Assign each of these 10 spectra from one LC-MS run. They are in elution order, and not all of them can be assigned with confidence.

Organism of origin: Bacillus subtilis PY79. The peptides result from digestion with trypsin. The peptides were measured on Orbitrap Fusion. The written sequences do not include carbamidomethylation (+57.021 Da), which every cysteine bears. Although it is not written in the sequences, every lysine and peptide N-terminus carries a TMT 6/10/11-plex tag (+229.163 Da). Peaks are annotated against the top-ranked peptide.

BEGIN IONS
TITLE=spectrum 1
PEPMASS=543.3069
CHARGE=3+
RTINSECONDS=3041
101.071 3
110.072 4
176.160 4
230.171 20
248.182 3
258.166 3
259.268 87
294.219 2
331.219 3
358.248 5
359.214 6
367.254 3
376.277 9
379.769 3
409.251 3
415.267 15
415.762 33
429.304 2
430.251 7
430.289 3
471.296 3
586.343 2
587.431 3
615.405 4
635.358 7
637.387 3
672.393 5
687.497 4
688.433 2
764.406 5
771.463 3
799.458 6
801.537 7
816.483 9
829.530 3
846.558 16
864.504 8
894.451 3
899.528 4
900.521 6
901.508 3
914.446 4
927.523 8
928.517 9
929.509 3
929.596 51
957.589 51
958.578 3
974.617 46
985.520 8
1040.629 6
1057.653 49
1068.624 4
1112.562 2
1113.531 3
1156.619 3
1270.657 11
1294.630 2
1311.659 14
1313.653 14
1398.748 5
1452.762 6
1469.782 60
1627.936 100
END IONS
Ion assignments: no ion series assigned
Proposed peptides: no reliable match

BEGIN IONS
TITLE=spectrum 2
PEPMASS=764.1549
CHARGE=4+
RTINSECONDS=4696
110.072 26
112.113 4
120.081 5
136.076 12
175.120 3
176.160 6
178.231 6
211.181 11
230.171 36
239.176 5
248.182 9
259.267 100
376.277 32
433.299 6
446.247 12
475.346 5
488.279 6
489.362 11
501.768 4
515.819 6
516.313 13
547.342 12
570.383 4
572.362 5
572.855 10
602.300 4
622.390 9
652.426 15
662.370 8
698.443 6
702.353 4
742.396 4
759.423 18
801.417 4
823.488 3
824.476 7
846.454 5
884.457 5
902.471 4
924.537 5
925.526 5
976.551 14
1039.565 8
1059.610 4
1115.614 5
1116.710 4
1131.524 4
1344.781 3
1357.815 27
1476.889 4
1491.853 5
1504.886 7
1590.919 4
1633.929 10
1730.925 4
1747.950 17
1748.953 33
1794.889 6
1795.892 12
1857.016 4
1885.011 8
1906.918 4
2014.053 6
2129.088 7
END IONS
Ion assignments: 110.07 = H immonium, 120.08 = F immonium, 136.08 = Y immonium, 230.17 = intact tag, 376.28 = y1, 446.25 = b2, 489.36 = y2, 516.31 = b5^2+, 572.36 = N(+0.98)KV internal, 572.86 = b6^2+, 622.39 = b7^2+, 652.43 = y3, 824.48 = y5, 925.53 = y6, 1039.57 = y7, 1357.82 = b8, 1476.89 = a9, 1504.89 = b9, 1633.93 = b10, 1748.95 = b11, 2129.09 = b14
Proposed peptides:
1. TN(+0.98)KVEIVNFEDHENTGN(+0.98)YLK - 70%
2. TN(+0.98)KVEIVNFEDHEN(+0.98)TGNYLK - 25%
These differ only in where the modification sits.

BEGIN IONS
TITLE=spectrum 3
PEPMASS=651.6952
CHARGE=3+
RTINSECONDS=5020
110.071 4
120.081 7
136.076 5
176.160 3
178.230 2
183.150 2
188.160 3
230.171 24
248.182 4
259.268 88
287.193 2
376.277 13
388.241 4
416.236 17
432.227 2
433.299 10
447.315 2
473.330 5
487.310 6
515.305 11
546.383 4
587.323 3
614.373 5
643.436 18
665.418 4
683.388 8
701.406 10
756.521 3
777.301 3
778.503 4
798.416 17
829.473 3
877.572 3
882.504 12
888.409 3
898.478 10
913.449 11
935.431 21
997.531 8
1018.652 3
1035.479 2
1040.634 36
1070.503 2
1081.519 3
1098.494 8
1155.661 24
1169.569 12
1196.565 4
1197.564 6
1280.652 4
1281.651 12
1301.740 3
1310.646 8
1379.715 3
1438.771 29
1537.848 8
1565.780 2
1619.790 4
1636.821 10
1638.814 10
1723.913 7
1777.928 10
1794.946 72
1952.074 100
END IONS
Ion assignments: no ion series assigned
Proposed peptides: no peptide assigned

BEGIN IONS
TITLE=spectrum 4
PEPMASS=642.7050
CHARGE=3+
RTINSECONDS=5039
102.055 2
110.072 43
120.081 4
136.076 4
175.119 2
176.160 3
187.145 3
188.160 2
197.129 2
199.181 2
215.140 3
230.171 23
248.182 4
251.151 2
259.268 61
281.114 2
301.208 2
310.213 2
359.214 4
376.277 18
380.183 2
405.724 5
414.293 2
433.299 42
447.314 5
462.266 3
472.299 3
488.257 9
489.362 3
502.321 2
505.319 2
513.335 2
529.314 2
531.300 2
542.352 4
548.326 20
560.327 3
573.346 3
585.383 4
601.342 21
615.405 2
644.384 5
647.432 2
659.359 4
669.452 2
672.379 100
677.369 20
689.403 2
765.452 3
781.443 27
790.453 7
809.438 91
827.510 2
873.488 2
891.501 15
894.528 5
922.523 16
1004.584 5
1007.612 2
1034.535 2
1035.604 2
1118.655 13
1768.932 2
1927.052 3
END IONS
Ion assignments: 102.06 = E immonium, 110.07 = H immonium, 187.15 = IT-28 internal, 197.13 = IT-18 internal, 215.14 = IT internal, 230.17 = intact tag, 251.15 = HL internal, 359.21 = b1, 376.28 = y1, 433.30 = y2, 488.26 = b2, 531.30 = y3-17, 548.33 = y3, 573.35 = a3, 601.34 = b3, 644.38 = a4, 659.36 = y4-18, 672.38 = b4, 677.37 = y4, 781.44 = a5, 790.45 = y5, 809.44 = b5, 873.49 = y6-18, 891.50 = y6, 894.53 = a6, 922.52 = b6, 1004.58 = y7, 1007.61 = a7, 1035.60 = b7, 1118.66 = b8-18
Proposed peptides:
1. EELAHLITIEN(+0.98)GK - 99%
PTMs: deamidation on N11
Theoretical neutral mass: 1925.0875 Da
Bonds covered: 12 of 12
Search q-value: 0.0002
Residues whose order the peaks leave open: none

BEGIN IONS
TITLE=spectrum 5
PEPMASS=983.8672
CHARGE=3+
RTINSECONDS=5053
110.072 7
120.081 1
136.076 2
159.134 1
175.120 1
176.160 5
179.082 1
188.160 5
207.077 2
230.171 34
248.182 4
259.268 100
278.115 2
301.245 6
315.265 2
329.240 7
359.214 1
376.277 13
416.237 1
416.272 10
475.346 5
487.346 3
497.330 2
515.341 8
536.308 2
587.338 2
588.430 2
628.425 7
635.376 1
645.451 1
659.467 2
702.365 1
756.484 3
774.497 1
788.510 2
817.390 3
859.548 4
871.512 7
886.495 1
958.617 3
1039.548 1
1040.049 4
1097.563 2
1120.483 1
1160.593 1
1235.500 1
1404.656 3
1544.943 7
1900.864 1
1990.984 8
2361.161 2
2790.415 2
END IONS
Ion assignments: 230.17 = intact tag, 301.25 = a1, 329.24 = b1, 376.28 = y1, 416.27 = b2, 475.35 = y2, 487.35 = a3, 497.33 = b3-18, 515.34 = b3, 587.34 = DKN internal, 588.43 = y3, 628.43 = b4, 659.47 = y4, 702.37 = DKND internal, 756.48 = b5, 788.51 = y5, 859.55 = y6, 871.51 = b6, 886.50 = y12-17^2+, 958.62 = y7, 1039.55 = y14^2+, 1040.05 = y14^2+ isotope, 1160.59 = b8, 1404.66 = b10, 1544.94 = y10, 1990.98 = b13, 2361.16 = b17
Proposed peptides:
1. VSVLQN(+0.98)CEEDKNDVAEALVK isolated at M+1 - 90%
PTMs: deamidation on N6
Theoretical neutral mass: 2947.5781 Da
Bonds covered: 15 of 19
Residues whose order the peaks leave open: C7-E8, E9-D10, K11-D13

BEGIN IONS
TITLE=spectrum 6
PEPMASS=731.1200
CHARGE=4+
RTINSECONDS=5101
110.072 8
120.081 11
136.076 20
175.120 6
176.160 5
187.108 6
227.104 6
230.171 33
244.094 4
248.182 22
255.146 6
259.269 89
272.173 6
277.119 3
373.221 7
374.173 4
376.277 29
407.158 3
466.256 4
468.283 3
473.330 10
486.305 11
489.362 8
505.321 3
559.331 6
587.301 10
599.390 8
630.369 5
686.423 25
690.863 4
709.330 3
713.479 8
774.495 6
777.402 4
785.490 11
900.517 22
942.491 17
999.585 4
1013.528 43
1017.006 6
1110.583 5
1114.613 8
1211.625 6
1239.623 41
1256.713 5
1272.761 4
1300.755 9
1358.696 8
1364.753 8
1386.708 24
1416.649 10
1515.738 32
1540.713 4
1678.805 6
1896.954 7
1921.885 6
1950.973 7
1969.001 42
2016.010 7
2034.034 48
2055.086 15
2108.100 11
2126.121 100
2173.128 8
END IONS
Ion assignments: 110.07 = H immonium, 120.08 = F immonium, 136.08 = Y immonium, 175.12 = y1, 230.17 = intact tag, 255.15 = y2-17, 272.17 = y2, 373.22 = y3, 374.17 = PEF internal, 407.16 = YQD internal, 486.31 = y4, 599.39 = y5, 686.42 = y6, 785.49 = y7, 900.52 = y8, 942.49 = b6, 999.59 = y9, 1013.53 = b7, 1110.58 = b8, 1114.61 = y10, 1211.63 = a9, 1239.62 = b9, 1515.74 = b11, 1678.81 = b12, 1921.89 = b14
Proposed peptides:
1. HVSPYEAPEFEYQDVDVSLITPR isolated at M+1 - 99%
PTMs: only the fixed ones
Theoretical neutral mass: 2919.4493 Da
Bonds covered: 16 of 22
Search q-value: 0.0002
Residues whose order the peaks leave open: H1-E6, F10-E11

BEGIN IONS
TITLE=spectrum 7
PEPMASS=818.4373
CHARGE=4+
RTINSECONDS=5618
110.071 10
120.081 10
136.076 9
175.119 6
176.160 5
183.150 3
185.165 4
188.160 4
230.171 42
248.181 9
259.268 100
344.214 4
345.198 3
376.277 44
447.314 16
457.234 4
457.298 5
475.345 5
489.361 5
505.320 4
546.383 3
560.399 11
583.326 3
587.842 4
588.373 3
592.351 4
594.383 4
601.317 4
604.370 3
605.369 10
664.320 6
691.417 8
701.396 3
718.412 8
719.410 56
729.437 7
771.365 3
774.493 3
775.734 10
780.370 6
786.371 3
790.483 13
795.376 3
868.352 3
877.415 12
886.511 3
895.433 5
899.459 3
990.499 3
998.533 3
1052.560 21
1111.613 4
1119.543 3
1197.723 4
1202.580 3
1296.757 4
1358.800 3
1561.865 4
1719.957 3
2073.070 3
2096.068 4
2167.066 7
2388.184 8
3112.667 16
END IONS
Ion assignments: 136.08 = Y immonium, 230.17 = intact tag, 376.28 = y1, 475.35 = y2, 546.38 = y3, 601.32 = b3, 795.38 = b5-17, 895.43 = b6-18
Proposed peptides:
1. EQNPNTLLVDN(+0.98)GDLIQGNPLGEYAVK - 45%
2. EQNPNTLLVDNGDLIQGN(+0.98)PLGEYAVK - 5%

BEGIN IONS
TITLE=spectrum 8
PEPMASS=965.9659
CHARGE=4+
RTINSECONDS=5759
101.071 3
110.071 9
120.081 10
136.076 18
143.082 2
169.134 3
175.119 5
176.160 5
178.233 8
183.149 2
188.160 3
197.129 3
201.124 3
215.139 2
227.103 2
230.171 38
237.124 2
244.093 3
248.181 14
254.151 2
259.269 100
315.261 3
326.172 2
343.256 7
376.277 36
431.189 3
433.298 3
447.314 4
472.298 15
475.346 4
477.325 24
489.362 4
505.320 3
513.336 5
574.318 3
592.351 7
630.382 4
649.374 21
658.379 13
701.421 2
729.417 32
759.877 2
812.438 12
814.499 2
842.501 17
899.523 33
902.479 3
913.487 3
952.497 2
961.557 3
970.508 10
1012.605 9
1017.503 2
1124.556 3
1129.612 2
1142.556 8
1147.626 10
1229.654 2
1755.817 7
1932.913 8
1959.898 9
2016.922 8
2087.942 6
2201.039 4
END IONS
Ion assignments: 120.08 = F immonium, 136.08 = Y immonium, 175.12 = y1, 230.17 = intact tag, 902.48 = y8, 1017.50 = y9, 1229.65 = y11, 1755.82 = b13, 1959.90 = b15, 2016.92 = b16
Proposed peptides:
1. GGAEENYDELRYEGFGPNGSM(+15.99)IIVDALTNNVN(+0.98)R - 20%
2. GGAEENYDELRYEGFGPNGSM(+15.99)IIVDALTN(+0.98)NVNR - 20%
3. GGAEENYDELRYEGFGPNGSM(+15.99)IIVDALTNN(+0.98)VNR - 20%
These differ only in where the modification sits.

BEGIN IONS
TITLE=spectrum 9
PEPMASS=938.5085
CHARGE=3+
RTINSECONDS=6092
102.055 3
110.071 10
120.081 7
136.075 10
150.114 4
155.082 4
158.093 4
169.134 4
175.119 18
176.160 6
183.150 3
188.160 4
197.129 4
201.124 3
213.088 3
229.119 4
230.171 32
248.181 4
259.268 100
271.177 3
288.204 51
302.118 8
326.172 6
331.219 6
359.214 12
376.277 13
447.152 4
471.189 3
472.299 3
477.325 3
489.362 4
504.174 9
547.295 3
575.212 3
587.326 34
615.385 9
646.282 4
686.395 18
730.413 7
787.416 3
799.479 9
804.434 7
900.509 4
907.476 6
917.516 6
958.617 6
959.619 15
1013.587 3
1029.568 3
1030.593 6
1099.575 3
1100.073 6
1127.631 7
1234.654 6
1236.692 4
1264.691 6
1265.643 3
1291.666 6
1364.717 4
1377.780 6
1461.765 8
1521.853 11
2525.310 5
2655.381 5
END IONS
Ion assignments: 102.06 = E immonium, 120.08 = F immonium, 136.08 = Y immonium, 158.09 = y1-17, 175.12 = y1, 230.17 = intact tag, 271.18 = y2-17, 288.20 = y2, 331.22 = a1, 359.21 = b1, 472.30 = b2, 587.33 = b3, 615.39 = y5, 686.40 = b4, 730.41 = y6, 799.48 = b5, 1029.57 = b7, 1099.58 = b15^2+, 1100.07 = b15^2+ isotope, 1291.67 = b9, 1521.85 = y11, 2525.31 = b18
Proposed peptides:
1. ELDVITEFDGYKVN(+0.98)DIVDLR isolated at M+1 - 90%
PTMs: deamidation on N14
Theoretical neutral mass: 2811.4948 Da
Bonds covered: 11 of 19
Residues whose order the peaks leave open: T6-E7, F8-D9, G10-N14, I16-D18

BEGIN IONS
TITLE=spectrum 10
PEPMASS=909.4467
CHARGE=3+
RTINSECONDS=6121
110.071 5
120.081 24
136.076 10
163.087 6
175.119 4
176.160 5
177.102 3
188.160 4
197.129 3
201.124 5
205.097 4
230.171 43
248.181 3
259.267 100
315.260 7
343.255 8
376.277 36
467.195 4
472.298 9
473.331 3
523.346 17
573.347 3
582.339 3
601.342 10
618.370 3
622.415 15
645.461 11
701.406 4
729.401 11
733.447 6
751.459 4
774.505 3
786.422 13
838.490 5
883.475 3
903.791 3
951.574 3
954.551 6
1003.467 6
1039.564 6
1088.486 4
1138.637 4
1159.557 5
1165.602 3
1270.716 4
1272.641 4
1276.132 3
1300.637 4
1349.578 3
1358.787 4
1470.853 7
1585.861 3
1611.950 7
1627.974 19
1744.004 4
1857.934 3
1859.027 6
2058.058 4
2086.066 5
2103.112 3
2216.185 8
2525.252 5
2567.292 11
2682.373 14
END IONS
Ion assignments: 120.08 = F immonium, 136.08 = Y immonium, 175.12 = y1, 230.17 = intact tag, 582.34 = y4, 1165.60 = y10, 1349.58 = b9
Proposed peptides:
1. FYTEEGN(+0.98)YDIVGNN(+0.98)TPVFFIR - 15%
2. FYTEEGN(+0.98)YDIVGN(+0.98)NTPVFFIR - 10%
These differ only in where the modification sits.